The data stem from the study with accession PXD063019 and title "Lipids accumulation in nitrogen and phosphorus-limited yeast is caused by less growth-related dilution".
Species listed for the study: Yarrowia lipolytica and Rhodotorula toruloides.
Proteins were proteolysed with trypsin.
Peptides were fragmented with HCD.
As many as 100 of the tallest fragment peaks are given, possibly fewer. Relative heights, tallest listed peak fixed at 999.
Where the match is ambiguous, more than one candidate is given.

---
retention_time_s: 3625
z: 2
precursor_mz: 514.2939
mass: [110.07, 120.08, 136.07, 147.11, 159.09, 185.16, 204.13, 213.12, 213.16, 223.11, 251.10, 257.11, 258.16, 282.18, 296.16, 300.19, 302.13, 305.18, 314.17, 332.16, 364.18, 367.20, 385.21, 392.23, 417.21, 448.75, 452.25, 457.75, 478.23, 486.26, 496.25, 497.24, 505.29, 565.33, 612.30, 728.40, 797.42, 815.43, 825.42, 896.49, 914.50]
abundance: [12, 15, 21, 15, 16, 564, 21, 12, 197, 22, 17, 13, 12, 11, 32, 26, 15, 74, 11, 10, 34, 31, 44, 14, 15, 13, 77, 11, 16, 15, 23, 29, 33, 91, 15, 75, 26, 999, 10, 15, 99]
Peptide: LVSYLFTGK - 0.99
Mods: none | Calculated monoisotopic mass: 1026.5750 Da | Intensity explained: 87% | Cleavages seen: 8 of 8 | Observed mass: 1026.573 Da
Peak identities: 815.43 is y7, 185.16 is a2, 213.16 is b2, 914.50 is y8, 565.33 is y5, 452.25 is y4, 728.40 is y6, 305.18 is y3, 364.18 is int. SYL, 505.29 is precursor-H2O^2+, 797.42 is y7-H2O, 300.19 is b3, 223.11 is int. SY-CO, 204.13 is y2, 136.07 is imm Y, 251.10 is int. SY, 120.08 is imm F, 896.49 is y8-H2O, 147.11 is y1, 282.18 is b3-H2O, 457.75 is y8^2+